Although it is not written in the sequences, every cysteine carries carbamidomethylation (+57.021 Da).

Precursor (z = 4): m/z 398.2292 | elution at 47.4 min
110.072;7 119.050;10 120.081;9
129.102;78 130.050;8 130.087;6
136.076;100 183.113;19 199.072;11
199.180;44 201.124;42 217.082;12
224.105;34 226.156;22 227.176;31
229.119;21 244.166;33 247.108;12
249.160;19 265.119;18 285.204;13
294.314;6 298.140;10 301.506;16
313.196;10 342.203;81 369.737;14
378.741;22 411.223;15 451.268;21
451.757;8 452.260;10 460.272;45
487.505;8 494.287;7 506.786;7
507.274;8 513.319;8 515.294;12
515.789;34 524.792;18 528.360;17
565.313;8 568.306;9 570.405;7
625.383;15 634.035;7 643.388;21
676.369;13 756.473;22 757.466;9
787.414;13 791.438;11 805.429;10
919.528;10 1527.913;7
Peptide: ILDLSEYLDRKPK
Confidence: secure
Calculated monoisotopic mass: 1588.8825 Da
Precursor mass error: +3.3 ppm
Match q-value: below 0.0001
Protein: Sn-glycerol-3-phosphate ABC transporter ATP-binding protein UgpC (ugpC, A0ABY6I7G6)
Protein's organism: Streptomyces peucetius
Residues whose order the peaks leave open: R10-K11, P12-K13
Ions assigned: 129.102: y1-18 | 130.087: y1-17 | 136.076: imm(Y) | 183.113: internal LS-18 | 199.072: internal SE-18 | 199.180: a2 | 201.124: internal LS | 217.082: internal SE | 226.156: y2-18 | 227.176: b2 | 229.119: internal LD | 244.166: y2 | 285.204: internal RK | 313.196: y5-18^2 | 342.203: b3 | 369.737: y6-18^2 | 378.741: y6^2 | 451.268: y7-18^2 | 451.757: y7-17^2 | 460.272: y7^2 | 515.789: y8-18^2 | 524.792: y8^2 | 528.360: y4 | 568.306: y9^2 | 625.383: y5-18 | 643.388: y5 | 756.473: y6 | 919.528: y7

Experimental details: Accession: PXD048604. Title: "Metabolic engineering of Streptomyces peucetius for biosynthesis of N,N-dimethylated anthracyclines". The sample under study is from Streptomyces peucetius subsp. caesius. The protease here was trypsin. The mass spectrometer used was Q Exactive HF, with HCD as the fragmentation method.